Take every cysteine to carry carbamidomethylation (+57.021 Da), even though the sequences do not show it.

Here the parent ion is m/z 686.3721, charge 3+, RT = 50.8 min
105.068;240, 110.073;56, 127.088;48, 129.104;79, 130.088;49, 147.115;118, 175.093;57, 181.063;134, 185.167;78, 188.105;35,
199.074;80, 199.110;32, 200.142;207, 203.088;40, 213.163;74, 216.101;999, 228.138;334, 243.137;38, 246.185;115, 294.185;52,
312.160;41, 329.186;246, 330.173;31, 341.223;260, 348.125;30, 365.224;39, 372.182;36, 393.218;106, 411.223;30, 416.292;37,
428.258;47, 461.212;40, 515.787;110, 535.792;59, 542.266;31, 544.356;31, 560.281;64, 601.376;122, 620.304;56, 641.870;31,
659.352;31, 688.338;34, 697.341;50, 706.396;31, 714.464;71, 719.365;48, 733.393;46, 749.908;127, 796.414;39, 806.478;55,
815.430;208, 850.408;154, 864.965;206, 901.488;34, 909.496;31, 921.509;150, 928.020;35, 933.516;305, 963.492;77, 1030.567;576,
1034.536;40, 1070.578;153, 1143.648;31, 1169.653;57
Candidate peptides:
#1 SQIVMSELVHPEYQAVVK 99%
Elemental formula: C92H149N23O28S; Calculated monoisotopic mass: 2056.0663 Da; Share of listed intensity explained: 56%; Cleavages seen: 13 of 17; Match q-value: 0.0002; Organism: Brochothrix thermosphacta; Observed mass: 2056.094 Da
Annotated peaks: 110.073: immonium H; 129.104: y1-H2O; 130.088: y1-NH3; 147.115: y1; 185.167: int. IV-CO; 188.105: a2; 199.074: b2-NH3; 213.163: int. IV; 216.101: b2; 243.137: int. EL; 246.185: y2; 312.160: b3-NH3; 329.186: b3; 330.173: int. SEL; 341.223: int. QIV; 348.125: int. MSE; 416.292: y4; 428.258: b4; 461.212: int. MSEL; 535.792: y9 2+; 544.356: y5; 641.870: y11 2+; 688.338: int. PEYQAV; 706.396: y12 2+; 749.908: y13 2+; 815.430: y14 2+; 864.965: y15 2+; 921.509: y16 2+; 933.516: y8; 1070.578: y9; 1169.653: y10
Probable second peptide in the scan: EPLAIMVDATGEK, charge 2, m/z 687.36; its peaks: 719.365: y7; 850.408: y8; 963.492: y9; 1034.536: y10

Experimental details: Conditions of this sample: material: bacterial cells; medium: meat simulation medium; time: exponential growth phase. Digest: trypsin. Spectra were recorded on Q Exactive HF-X using HCD fragmentation.